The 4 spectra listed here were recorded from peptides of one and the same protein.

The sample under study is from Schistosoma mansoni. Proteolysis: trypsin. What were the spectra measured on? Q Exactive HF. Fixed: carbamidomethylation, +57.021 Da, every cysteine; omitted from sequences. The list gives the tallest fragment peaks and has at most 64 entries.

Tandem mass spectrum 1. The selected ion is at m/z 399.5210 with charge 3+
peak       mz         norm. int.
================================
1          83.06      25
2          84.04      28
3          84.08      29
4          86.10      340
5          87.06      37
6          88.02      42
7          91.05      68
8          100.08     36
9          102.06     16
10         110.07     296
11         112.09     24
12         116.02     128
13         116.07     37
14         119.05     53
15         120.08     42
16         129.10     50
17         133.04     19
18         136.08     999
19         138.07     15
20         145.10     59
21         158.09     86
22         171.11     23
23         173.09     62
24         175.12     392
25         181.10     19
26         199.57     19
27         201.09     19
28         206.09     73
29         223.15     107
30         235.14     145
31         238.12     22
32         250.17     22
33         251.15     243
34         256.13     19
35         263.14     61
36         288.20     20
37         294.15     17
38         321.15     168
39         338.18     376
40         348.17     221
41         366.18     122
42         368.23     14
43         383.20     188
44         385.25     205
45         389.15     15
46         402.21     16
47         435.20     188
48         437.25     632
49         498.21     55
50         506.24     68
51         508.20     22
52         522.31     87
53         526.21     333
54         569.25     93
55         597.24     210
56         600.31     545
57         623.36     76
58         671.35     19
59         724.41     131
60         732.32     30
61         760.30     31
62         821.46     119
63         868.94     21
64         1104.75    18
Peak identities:
- y1, 175.12
- y2, 338.18
- y3, 437.25
- y4, 600.31
- y5, 671.35
- b2, 251.15
- b3, 366.18
- b4, 526.21
- b5, 597.24
- b6, 760.30
- y1-NH3, 158.09
- y2-NH3, 321.15
- b3-H2O, 348.17
- b4-H2O, 508.20
- a2, 223.15
- a4, 498.21
- a5, 569.25
- a6, 732.32
- internal YV-CO, 235.14
- internal YV, 263.14
- internal LDC, 389.15
- Imm-L/I, 86.10
- Imm-H, 110.07
- Imm-R-NH3, 112.09
- Imm-C(cam), 133.04
- Imm-Y, 136.08
Candidates:
1. HLDCAYVYR [99%]
Likely also present: ATTAAENLPTTHPIR/4 at m/z 398.96, with b2 173.09, y2 288.20, y3 385.25, y4 522.31, y5 623.36, y6 724.41, y7 821.46

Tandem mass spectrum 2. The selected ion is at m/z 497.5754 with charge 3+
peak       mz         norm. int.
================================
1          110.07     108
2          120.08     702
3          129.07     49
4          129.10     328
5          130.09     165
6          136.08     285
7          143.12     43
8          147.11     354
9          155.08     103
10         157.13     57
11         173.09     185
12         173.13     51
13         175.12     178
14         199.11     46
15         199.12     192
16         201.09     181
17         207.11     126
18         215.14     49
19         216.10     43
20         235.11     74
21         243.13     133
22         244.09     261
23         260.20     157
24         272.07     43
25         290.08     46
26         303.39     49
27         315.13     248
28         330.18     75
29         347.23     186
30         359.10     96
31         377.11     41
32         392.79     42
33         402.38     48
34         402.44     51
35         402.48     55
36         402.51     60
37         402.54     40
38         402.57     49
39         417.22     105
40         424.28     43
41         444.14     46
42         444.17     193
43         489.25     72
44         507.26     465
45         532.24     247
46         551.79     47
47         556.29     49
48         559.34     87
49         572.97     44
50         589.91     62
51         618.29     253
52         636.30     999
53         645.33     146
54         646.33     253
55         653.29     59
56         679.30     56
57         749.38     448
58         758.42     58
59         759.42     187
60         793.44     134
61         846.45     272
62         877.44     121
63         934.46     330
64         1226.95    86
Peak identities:
- y1, 147.11
- y2, 260.20
- y3, 347.23
- y4, 507.26
- y5, 636.30
- y6, 749.38
- y8, 877.44
- y9, 934.46
- b2, 244.09
- b3, 315.13
- b4, 444.17
- y1-H2O, 129.10
- y1-NH3, 130.09
- y4-H2O, 489.25
- y5-H2O, 618.29
- b7-H2O, 653.29
- a2, 216.10
- internal GA, 129.07
- internal EA-CO, 173.09
- internal EA, 201.09
- internal EI-CO, 215.14
- internal EI, 243.13
- internal EC-H2O, 272.07
- internal EC, 290.08
- internal ECS-H2O, 359.10
- internal ECS, 377.11
Candidates:
1. NEAEIGGALECSLK [99%]

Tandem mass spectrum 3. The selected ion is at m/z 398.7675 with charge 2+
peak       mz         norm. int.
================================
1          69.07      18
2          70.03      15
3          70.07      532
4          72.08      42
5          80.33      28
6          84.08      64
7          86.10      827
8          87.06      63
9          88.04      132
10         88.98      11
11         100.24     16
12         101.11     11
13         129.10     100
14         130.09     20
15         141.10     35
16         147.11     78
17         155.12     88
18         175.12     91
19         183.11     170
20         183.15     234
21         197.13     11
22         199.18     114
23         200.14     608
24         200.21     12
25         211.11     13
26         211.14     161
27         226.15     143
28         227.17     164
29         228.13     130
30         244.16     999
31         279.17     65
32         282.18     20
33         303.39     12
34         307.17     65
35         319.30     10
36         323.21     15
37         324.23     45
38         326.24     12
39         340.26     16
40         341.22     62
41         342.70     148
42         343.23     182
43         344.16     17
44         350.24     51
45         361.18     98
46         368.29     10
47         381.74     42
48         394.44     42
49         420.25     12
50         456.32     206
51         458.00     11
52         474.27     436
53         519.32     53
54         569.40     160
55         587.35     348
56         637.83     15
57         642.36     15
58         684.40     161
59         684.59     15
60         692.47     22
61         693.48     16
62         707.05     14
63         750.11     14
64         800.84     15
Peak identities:
- y1, 147.11
- y2, 244.16
- y3, 343.23
- y4, 456.32
- y5, 569.40
- b2, 228.13
- b3, 341.22
- y1-H2O, 129.10
- y1-NH3, 130.09
- y2-H2O, 226.15
- b2-NH3, 211.11
- b3-H2O, 323.21
- a1, 87.06
- a2, 200.14
- internal VP, 197.13
- internal LI-CO, 199.18
- internal LI, 227.17
- internal IIV, 326.24
- internal LII, 340.26
- Imm-P, 70.07
- Imm-V, 72.08
- Imm-K-NH3, 84.08
- Imm-L/I, 86.10
- Imm-K, 101.11
Candidates:
1. NLIIVPK [99%]

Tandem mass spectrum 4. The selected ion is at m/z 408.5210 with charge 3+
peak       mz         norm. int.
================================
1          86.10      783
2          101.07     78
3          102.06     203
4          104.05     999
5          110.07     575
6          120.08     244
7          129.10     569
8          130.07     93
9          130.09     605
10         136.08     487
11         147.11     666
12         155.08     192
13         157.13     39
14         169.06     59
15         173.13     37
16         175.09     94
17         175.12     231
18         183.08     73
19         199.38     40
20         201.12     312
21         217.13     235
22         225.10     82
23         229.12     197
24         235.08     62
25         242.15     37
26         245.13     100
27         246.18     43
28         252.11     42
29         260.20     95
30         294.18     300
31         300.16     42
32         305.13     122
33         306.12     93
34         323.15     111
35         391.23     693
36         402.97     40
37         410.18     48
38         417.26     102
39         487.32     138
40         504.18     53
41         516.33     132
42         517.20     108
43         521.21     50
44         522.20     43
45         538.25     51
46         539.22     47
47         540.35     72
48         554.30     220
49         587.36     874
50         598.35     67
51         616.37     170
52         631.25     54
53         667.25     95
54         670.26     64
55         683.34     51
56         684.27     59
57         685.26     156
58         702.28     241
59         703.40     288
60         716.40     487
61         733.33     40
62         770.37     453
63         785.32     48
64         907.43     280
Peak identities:
- y1, 147.11
- y2, 294.18
- y3, 391.23
- y4, 554.30
- y5, 683.34
- y6, 770.37
- y7, 907.43
- b6, 670.26
- y1-H2O, 129.10
- y1-NH3, 130.09
- y9-NH3++, 538.25
- a2, 175.09
- internal PF-CO, 217.13
- internal HS, 225.10
- internal PF, 245.13
- internal NH, 252.11
- internal ANH, 323.15
- internal ANHS, 410.18
- internal HSEY, 517.20
- Imm-E, 102.06
- Imm-M, 104.05
- Imm-H, 110.07
- Imm-F, 120.08
- Imm-Y, 136.08
Candidates:
1. MANHSEYPFK [99%]

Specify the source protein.
Aldo-keto reductase, putative (G4LXS0).

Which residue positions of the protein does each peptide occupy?
HLDCAYVYR (41-49), NEAEIGGALECSLK (50-63), NLIIVPK (251-257), MANHSEYPFK (298-307).

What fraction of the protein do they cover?
Residue count: 40 covered of 310 total (13%).